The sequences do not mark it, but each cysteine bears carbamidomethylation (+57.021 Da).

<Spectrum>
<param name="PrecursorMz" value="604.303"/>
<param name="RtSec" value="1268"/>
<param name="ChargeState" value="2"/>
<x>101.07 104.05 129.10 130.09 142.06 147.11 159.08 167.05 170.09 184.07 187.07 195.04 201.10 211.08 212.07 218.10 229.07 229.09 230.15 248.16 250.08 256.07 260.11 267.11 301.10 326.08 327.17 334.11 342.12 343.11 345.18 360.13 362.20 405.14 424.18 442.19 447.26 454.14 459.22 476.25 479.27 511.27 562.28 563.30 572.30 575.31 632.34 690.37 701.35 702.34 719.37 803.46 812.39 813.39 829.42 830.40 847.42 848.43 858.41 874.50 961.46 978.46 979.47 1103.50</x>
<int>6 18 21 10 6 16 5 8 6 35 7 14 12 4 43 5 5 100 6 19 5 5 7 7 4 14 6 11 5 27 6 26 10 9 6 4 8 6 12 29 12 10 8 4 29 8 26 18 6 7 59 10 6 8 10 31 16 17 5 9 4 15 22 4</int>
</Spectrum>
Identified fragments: 147.11 is y1, 248.16 is y2, 447.26 is y4, 562.28 is y5, 690.37 is y6, 803.46 is y7, 874.50 is y8, 511.27 is y9^2, 187.07 is b2, 334.11 is b3, 405.14 is b4, 129.10 is y1-18, 130.09 is y1-17, 230.15 is y2-18, 479.27 is y9-64^2, 159.08 is a2, 572.30 is precursor-64^2, 101.07 is imm Q, 104.05 is imm M
Plausible peptides: {"GEM[Oxidation]AIKDAQTK": 0.99}
Molecular formula: C49H86N14O19S
Calculated monoisotopic mass: 1206.5914 Da
Explained intensity: 26%
Cleavages seen: 8 of 10
Protein: Keratin, type II cytoskeletal 8 (Krt8, P11679)
Measured neutral mass: 1206.591 Da
Probably co-isolated: NNMQSGVNNTK, charge 2, m/z 603.78; its peaks: 229.09 is b2, 360.13 is b3, 362.20 is y3, 476.25 is y4, 575.31 is y5, 632.34 is y6, 719.37 is y7, 847.42 is y8

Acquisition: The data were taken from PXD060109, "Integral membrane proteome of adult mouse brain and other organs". Derived from Mus musculus. Proteins were subjected to digestion with trypsin.